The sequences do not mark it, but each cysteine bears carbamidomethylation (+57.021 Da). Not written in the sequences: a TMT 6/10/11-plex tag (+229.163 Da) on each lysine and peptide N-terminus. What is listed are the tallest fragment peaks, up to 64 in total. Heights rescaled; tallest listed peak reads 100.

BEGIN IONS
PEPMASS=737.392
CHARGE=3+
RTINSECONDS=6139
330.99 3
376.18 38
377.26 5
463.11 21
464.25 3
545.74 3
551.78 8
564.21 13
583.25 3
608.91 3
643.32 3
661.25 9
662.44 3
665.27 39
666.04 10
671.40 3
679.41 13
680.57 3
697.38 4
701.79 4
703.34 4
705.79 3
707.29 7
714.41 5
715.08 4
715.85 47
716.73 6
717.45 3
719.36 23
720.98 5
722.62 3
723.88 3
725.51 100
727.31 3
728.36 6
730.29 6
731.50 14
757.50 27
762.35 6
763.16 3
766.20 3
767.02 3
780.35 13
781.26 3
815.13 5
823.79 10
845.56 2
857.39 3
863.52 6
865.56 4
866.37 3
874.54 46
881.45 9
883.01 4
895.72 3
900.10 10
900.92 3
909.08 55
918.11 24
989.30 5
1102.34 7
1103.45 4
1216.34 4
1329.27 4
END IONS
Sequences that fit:
1. N(+0.98)NSAIDSGINLTTDTSK, more likely than not, 65%
2. NN(+0.98)SAIDSGINLTTDTSK, less likely, 30%
Precursor neutral mass: 2209.154 Da
Fragment matches under the best match: 376.18 y1; 463.11 y2; 564.21 y3; 679.41 y4; 780.35 y5; 881.45 y6; 730.29 b5; 989.30 b8; 1102.34 b9; 551.78 b9^2+; 608.91 b10^2+; 665.27 b11^2+; 715.85 b12^2+; 823.79 b14^2+; 874.54 b15^2+; 918.11 b16^2+; 661.25 y4-H2O; 762.35 y5-H2O; 757.50 b13-H2O^2+; 909.08 b16-H2O^2+; 731.50 p-H2O^3+; 377.26 y1 isotope; 464.25 y2 isotope; 662.44 y4-H2O isotope; 680.57 y4 isotope; 763.16 y5-H2O isotope; 781.26 y5 isotope; 1103.45 b9 isotope

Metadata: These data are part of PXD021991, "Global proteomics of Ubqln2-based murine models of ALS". The study's record names Homo sapiens and Mus musculus. The digestion used trypsin. Precursors were fragmented using CID. Fragment m/z values are accurate only to about 0.5.